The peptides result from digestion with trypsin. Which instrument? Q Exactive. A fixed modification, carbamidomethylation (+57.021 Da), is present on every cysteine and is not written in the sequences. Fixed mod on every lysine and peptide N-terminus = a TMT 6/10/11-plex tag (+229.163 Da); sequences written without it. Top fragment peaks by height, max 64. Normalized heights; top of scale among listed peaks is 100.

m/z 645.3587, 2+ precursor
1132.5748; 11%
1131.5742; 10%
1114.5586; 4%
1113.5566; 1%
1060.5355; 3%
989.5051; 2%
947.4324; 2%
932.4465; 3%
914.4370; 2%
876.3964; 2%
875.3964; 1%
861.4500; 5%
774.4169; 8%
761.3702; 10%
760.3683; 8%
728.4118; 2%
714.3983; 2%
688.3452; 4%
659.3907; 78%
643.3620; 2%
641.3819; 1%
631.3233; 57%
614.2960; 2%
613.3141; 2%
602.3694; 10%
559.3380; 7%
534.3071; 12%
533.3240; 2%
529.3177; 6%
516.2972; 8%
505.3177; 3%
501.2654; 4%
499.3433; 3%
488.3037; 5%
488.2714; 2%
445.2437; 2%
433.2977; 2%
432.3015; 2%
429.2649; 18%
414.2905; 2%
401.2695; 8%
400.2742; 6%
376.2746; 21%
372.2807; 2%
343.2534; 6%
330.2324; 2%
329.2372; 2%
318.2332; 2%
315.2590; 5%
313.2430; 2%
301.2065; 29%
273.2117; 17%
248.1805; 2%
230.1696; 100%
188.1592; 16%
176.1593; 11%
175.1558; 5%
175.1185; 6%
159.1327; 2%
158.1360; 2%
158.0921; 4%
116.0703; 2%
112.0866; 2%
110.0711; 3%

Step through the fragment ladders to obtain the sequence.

Neutral precursor mass: 1288.703 Da, from m/z 645.3587 at charge 2+.

The y series goes from the C-terminus, and its starting value is water plus a proton (19.018):
y1 376.2746: +357.2568 = K(+229.16)
y2 505.3177: +129.0431 = E
y3 602.3694: +97.0517 = P
y4 659.3907: +57.0213 = G
y5 774.4169: +115.0262 = maybe D
y6 861.4500: +87.0331 = S
y7 989.5051: +128.0551 = Q
Taking the last y ion from MH+ leaves 300.21 = A with the terminal +229.16

b series, N-terminal residue first, counted from a proton (1.007):
b1 301.2065: +300.1992 = A with the terminal +229.16
b2 429.2649: +128.0584 = Q
b3 516.2972: +87.0323 = S
b4 631.3233: +115.0261 = maybe D
b5 688.3452: +57.0219 = G
b7 914.4370: +226.0918 = a gap, perhaps E + P
Step from the final b ion to the whole peptide (MH+ - H2O): 357.26 = K(+229.16)

Reading, N- to C-terminus: AQS{115.0261}GPEK (unresolved stretches are given as masses).

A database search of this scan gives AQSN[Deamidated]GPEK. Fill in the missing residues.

Gap 115.0261 -> N[Deamidated] (115.027)
The whole peptide comes to 1288.703 Da, against 1288.703 measured.

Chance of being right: 99%
Annotation: 230.17 cleaved tag; 273.21 a(1); 301.21 b(1); 376.27 y(1); 401.27 a(2); 429.26 b(2); 488.30 a(3); 505.32 y(2); 516.30 b(3); 602.37 y(3); 613.31 b(4)-H2O; 614.30 b(4)-NH3; 631.32 b(4); 641.38 y(4)-H2O; 659.39 y(4); 688.35 b(5); 774.42 y(5); 861.45 y(6); 914.44 b(7); 989.51 y(7)